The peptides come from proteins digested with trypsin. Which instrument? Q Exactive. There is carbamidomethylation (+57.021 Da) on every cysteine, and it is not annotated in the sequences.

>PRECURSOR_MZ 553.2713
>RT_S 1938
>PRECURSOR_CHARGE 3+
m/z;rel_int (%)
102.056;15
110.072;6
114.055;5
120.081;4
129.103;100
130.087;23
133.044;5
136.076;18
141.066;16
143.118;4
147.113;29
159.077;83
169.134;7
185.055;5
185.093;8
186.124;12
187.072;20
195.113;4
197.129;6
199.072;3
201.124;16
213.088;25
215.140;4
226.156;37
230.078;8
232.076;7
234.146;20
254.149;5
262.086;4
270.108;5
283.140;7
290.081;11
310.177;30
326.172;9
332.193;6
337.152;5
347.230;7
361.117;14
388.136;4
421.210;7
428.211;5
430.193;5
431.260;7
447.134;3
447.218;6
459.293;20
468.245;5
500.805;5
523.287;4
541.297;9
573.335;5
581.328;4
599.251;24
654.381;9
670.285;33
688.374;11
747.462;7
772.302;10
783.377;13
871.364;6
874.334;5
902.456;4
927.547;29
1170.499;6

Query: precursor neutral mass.
Using (m/z − 1.00728) × 3, the mass is 1656.792 Da.

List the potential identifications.
VPDLTDDDVDNPKSK
Chance of being right: 99%

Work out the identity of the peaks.
147.113  y1+
234.146  y2+
459.293  y4+
573.335  y5+
902.456  y8+
197.129  b2+
871.364  b8+
129.103  y1-H2O+
130.087  y1-NH3+
169.134  a2+
Looks chimeric with: DADGKEEEIACEYK/3 at m/z 552.91, with b2+ 187.072, y2+ 310.177, y4+ 599.251, y5+ 670.285, y6+ 783.377, y9+ 1170.499